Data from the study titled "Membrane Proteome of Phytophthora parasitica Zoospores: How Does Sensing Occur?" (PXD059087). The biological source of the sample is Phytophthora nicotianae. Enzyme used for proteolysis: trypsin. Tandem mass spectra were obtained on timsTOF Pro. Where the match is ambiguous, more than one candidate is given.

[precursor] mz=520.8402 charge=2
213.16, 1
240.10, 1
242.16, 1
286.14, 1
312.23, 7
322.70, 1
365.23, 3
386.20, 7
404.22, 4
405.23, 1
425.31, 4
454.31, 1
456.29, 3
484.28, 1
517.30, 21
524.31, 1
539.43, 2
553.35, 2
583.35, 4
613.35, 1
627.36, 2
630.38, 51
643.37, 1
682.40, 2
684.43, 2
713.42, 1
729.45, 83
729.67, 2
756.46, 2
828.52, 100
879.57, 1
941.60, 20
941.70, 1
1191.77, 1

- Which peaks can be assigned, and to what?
  213.16	b2
312.23	b3
365.23	y6(2+)
386.20	y3-H2O
404.22	y3
425.31	internal-LVVL
484.28	internal-LIQE
517.30	y4
613.35	y5-NH3
630.38	y5
729.45	y6
828.52	y7
941.60	y8

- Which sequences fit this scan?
  VLVVLIQEK [0.99]